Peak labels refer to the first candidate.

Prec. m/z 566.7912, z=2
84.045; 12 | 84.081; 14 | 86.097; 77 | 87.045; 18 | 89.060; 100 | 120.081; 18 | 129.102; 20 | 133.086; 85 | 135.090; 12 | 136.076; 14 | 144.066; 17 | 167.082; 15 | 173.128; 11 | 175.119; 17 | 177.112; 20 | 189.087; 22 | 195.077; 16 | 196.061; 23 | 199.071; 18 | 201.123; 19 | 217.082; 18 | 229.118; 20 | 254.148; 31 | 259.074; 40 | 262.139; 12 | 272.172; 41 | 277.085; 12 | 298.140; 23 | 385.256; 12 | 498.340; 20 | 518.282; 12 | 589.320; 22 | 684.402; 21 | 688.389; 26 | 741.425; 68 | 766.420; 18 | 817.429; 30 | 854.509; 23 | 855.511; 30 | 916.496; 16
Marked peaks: {"y2+ +DK": 262.139, "y4+ +LE[Methyl]": 518.282, "y5+ +A": 589.320, "y6+ +V": 688.389, "y7+ +E": 817.429, "y8+ +V": 916.496, "b2+ +DT": 217.082, "y1-H2O+": 129.102, "b2-H2O+": 199.071, "b3-H2O+": 298.140, "a2+": 189.087, "Imm-E-H2O": 84.045, "Imm-K-NH3": 84.081, "Imm-L/I": 86.097}
Putative peptide: DTVEVALE[Methyl]DK, probability 85% or none of these, probability 15%
Modifications: methylation on E8
Matched intensity: 31%
Bonds covered: 6 of 9
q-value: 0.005
Observed mass: 1131.568 Da
Residues whose order the peaks leave open: D1-T2, L7-E8, D9-K10

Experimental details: Organisms in this study: Homo sapiens and Mus musculus. Conditions of this sample: strain: C2 myotubes; material: myotube lysate pull-down eluate (gel band). Proteolysis: trypsin. Spectra were acquired on Q Exactive. Fragment peaks have been charge-reduced to 1+ wherever their charge could be determined.